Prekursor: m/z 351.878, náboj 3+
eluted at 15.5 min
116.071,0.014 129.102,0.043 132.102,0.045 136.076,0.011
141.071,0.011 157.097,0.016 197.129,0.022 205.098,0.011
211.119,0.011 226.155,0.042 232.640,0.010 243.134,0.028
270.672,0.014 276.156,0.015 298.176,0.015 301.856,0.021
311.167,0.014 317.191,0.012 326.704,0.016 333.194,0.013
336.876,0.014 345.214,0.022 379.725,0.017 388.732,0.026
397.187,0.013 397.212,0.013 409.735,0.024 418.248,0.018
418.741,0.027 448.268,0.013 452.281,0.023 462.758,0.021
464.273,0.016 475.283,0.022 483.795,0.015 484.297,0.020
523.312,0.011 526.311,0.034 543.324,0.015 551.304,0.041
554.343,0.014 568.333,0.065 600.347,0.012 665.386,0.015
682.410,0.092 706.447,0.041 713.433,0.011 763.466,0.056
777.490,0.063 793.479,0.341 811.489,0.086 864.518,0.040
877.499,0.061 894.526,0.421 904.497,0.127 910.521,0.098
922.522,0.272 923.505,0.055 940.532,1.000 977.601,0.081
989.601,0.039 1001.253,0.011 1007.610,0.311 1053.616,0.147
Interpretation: SPRARPKEL
ID confidence: very strong, 99%
Modified residues: none | Monoisotopic mass: 1052.6091 Da | Backbone bonds with an ion: 6 of 8 | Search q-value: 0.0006 | Source protein: Pleckstrin homology-like domain family A member 2 (PHLDA2, Q53GA4) | Residues: 42-50 | Protein's organism: Homo sapiens | Residues whose order the peaks leave open: P2-R3, A4-R5
Assigned peaks:
132.102,y(1)
157.097,a(2)
243.134,y(2)-18
276.156,b(5)-17^2
333.194,b(6)^2
388.732,b(7)-17^2
475.283,y(8)-17^2
483.795,y(8)^2
551.304,b(5)-17
568.333,b(5)
665.386,b(6)
706.447,int PRARPK
713.433,y(6)
793.479,b(7)
894.526,a(8)
922.522,b(8)
1053.616,p

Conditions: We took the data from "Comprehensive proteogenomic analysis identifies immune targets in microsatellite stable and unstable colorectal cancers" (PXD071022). Species: Homo sapiens. The sample: material: primary tumor tissue (large intestine); clinical group: colorectal adenocarcinoma; extract: HLA class I peptides (W6/32 immunoprecipitation). The peptides went into the measurement without being digested by a protease. Mass spectrometer used: Orbitrap Ascend.